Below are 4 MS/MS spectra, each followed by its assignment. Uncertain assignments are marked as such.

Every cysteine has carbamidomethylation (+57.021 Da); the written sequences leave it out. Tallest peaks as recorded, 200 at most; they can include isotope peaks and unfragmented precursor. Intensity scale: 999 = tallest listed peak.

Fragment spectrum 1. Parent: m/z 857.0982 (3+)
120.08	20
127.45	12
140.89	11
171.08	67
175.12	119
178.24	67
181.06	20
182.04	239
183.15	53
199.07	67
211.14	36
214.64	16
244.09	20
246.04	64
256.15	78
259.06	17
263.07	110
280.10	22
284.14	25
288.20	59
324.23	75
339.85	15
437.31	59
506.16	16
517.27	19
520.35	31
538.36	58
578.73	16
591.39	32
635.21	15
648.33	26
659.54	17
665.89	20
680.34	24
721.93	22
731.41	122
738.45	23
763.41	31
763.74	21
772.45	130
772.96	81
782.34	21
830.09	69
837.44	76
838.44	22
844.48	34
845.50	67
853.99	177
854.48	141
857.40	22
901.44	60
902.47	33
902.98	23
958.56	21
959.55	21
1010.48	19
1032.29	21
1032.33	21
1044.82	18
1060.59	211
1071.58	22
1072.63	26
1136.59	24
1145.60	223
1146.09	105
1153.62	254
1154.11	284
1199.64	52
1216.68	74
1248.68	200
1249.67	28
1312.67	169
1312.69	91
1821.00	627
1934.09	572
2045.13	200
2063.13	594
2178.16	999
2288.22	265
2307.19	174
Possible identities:
  DM[Oxidation]QDELNYTIIRPAIVYGIGDR via the M+1 peak (99%)
Matched intensity: 58%; Measured neutral mass: 2568.273 Da (M+1 peak)
Ion assignments:
- y1, 175.12
- b2-CH4SO, 199.07
- QD internal, 244.09
- b2, 263.07
- b4, 506.16
- y5, 517.27
- b5, 635.21
- y6, 680.34
- y13^2+, 721.93
- y14^2+, 772.45
- y14^2+ M+1, 772.96
- y15^2+, 853.99
- y10, 1060.59
- y20^2+, 1153.62
- y11-NH3, 1199.64
- y11, 1216.68
- y16, 1821.00
- y17, 1934.09
- y18-H2O, 2045.13
- y18, 2063.13
- y19, 2178.16
- y20-H2O, 2288.22

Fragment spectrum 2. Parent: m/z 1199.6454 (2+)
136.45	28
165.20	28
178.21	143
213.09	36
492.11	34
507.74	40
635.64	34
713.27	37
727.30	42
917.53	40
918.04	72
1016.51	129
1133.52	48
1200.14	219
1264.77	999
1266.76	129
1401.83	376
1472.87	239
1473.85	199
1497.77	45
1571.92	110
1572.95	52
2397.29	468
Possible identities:
  IGDYDYVVAHPNIITELVPIR via the M+1 peak (90%)
Matched intensity: 67%; Measured neutral mass: 2397.276 Da (M+1 peak)
Ion assignments:
- b6, 727.30
- y16^2+, 917.53
- y16^2+ M+1, 918.04
- b10, 1133.52
- y11, 1264.77
- y12, 1401.83
- y13, 1472.87
- y14, 1571.92
- p, 2397.29

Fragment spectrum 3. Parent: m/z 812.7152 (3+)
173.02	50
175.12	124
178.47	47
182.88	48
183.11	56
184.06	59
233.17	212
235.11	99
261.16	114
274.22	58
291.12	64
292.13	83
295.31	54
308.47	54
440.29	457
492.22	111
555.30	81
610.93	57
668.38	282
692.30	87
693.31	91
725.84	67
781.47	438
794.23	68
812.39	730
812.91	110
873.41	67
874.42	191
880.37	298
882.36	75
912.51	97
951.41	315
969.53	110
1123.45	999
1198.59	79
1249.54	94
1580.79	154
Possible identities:
  QRGNVLLMGDNIGDAGMAEGMER via the M+2 peak (99%)
Matched intensity: 58%; Measured neutral mass: 2435.124 Da (M+2 peak)
Ion assignments:
- y1, 175.12
- NVLL internal, 440.29
- y4, 492.22
- b5, 555.30
- b6, 668.38
- y6, 692.30
- y6 M+1, 693.31
- b7, 781.47
- y8, 880.37
- b8, 912.51
- y9, 951.41
- b9, 969.53
- y11, 1123.45
- b11, 1198.59

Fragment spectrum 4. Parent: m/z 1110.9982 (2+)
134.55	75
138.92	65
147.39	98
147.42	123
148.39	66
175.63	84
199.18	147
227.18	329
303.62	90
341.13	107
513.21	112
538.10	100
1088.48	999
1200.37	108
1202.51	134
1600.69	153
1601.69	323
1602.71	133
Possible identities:
  LIMFDPDWNPANDDQAMAR via the M+1 peak (60%)
Measured neutral mass: 2219.982 Da (M+1 peak)
Ion assignments:
- a2, 199.18
- b2, 227.18
- PDWN internal, 513.21
- y10, 1088.48
- y11, 1202.51
- y14, 1600.69
- y14 M+1, 1601.69

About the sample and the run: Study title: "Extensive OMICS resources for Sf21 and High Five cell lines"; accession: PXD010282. The study covers Spodoptera frugiperda and Trichoplusia ni. Proteins were subjected to digestion with trypsin. Multiply charged fragments may be listed at their singly charged m/z, since the data were charge-deconvoluted.